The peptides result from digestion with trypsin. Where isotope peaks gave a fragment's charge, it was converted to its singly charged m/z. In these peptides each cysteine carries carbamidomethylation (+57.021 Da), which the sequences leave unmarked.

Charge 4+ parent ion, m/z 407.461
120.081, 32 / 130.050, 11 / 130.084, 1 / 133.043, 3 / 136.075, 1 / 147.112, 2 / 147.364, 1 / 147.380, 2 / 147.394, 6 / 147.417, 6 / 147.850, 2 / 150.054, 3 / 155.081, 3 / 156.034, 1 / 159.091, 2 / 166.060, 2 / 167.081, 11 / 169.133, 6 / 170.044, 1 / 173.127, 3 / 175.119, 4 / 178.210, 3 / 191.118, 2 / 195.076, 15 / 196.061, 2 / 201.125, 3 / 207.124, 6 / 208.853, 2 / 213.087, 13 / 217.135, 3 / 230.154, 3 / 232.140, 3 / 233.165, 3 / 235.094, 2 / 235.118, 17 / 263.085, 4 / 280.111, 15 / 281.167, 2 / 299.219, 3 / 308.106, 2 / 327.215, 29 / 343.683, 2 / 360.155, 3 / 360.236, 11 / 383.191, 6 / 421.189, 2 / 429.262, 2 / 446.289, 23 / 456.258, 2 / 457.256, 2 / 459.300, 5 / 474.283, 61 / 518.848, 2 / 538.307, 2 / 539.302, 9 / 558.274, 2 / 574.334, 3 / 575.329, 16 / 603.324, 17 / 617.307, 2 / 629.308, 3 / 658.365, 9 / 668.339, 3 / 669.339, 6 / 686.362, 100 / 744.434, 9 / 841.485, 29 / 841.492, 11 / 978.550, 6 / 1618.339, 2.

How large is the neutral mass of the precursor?
That works out to 1625.815 Da: (m/z − 1.00728) × 4.

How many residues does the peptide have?
Number of residues: 14.

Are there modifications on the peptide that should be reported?
None to report.

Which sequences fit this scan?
{"CFLMPHPGLDVGRK": "very high"}

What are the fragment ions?
- imm F, 120.081
- y1-NH3+, 130.084
- a1+, 133.043
- y1+, 147.112
- y4++, 230.154
- a2+, 280.111
- y8+++, 281.167
- b2+, 308.106
- y3+, 360.236
- b3+, 421.189
- y4+, 459.300
- y10++, 538.307
- y5+, 574.334
- y7+, 744.434
- y8+, 841.492
- y9+, 978.550

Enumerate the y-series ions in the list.
y1, y3, y4, y5, y7, y8, y9 and y10.

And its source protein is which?
Atlastin-like isoform X1 (LOC113501762, A0A7E5WDP5, Trichoplusia ni), residues 250 to 263.

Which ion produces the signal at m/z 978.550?
That peak, m/z 978.550, is y9+: the last 9 residues (HPGLDVGRK), charge 1+.